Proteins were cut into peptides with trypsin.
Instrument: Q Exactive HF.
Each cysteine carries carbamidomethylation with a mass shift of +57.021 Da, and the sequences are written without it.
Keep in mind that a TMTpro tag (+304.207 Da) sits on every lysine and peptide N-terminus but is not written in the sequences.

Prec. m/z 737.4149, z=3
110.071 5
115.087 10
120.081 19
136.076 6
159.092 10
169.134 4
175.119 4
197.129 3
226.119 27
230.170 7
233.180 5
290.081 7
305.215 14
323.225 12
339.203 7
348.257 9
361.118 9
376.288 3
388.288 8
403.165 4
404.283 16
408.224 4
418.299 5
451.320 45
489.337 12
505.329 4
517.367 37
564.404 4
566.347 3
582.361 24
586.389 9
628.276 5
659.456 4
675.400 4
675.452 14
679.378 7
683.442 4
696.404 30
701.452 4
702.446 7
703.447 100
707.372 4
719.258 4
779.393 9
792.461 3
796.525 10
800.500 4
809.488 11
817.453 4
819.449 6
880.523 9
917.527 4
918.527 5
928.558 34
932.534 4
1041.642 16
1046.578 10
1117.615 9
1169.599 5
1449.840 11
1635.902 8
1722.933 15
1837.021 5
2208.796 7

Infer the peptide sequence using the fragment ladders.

For precursor m/z 737.4149 and charge 3+: neutral mass 2209.223 Da.

y ions in order from the C-terminus, measured from water plus a proton (19.018):
y1 451.320: +432.302 = K(+304.21)
y2 582.361: +131.041 = M
y3 696.404: +114.043 = N
y4 809.488: +113.084 = L/I
y5 880.523: +71.035 = A
y7 1169.599: +289.076 = a gap that may be C(+57.02) + E (this step gives no order)
Step from the last y ion to MH+: 1040.63 = a gap, left open

b series (read from the N-terminus; start 1.007, a proton):
b1 404.283: +403.276 = V with the terminal +304.21
b2 517.367: +113.084 = L/I
b3 703.447: +186.080 = W
b4 800.500: +97.053 = P
b5 928.558: +128.058 = Q
b6 1041.642: +113.084 = L/I

Partial sequence: VLWPQL{289.076}ALNMK. Any L could be I.

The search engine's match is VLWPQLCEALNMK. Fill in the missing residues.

Gap 289.076 -> C[Carbamidomethyl]E (289.073)
The whole peptide comes to 2209.225 Da, against 2209.223 measured.

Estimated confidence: 99%
Annotation:
451.32 y1 +K
582.36 y2 +M
696.40 y3 +N
809.49 y4 +L
880.52 y5 +A
1169.60 y7 +CE
404.28 b1 +V
517.37 b2 +L
703.45 b3 +W
800.50 b4 +P
928.56 b5 +Q
1041.64 b6 +L
679.38 y3-17
792.46 y4-17
376.29 a1
675.45 a3
226.12 internal-PQ
290.08 internal-CE
339.20 internal-PQL
361.12 internal-CEA
403.17 internal-LCE
628.28 internal-PQLCE
159.09 W immonium
305.22 intact tag